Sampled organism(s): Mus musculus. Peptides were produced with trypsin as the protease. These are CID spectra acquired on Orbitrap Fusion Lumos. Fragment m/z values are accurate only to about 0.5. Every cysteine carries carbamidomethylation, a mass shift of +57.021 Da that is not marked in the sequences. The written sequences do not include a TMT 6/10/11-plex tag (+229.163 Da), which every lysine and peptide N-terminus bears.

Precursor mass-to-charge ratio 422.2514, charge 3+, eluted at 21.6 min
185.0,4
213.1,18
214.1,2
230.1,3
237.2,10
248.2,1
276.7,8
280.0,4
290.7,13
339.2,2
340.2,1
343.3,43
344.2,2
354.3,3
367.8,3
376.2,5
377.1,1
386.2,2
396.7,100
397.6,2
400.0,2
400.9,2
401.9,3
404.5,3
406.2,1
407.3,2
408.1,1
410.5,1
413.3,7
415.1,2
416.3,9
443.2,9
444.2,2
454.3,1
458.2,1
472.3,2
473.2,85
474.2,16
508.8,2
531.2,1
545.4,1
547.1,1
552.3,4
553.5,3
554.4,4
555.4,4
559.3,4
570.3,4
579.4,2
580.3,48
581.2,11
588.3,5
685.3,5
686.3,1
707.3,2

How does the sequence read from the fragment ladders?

A neutral mass of 1263.732 Da follows from the precursor at m/z 422.2514 with charge 3+.

The y ions, taken from the C-terminus, build up from water plus a proton (19.018):
y1 376.2: +357.2 = K(+229.16)
y2 473.2: +97.0 = P
y3 588.3: +115.1 = D
y4 685.3: +97.0 = P
From the final y ion to the whole peptide (MH+): 579.4 = residues left unassigned

b series, reading in from the N-terminus, initial value a proton (1.007):
b2 443.2: +442.2 = a gap that fits G + R, or N + V, after taking off the terminal +229.16 (order open)
b3 580.3: +137.1 = H

Partial sequence: [442.2]HPDPK.

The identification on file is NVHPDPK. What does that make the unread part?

(+229.16)-NV accounts for the 442.2 gap (calc. 442.274).
Its calculated mass is 1263.734 Da, and the precursor gives 1263.732.

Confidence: almost certain, 99%
Fragment matches: y1 +K (376.2), y2 +P (473.2), y2²⁺ (237.2), y3 +D (588.3), y4 +P (685.3), y4²⁺ (343.3), b2 +NV (443.2), b3 +H (580.3), b3²⁺ (290.7), b5²⁺ +PD (396.7), y3-H2O (570.3), a2 (415.1), a3 (552.3), p-H2O³⁺ (416.3), y1 iso1 (377.1), b2 iso1 (444.2), y2 iso1 (474.2), b3 iso1 (581.2), y4 iso1 (686.3)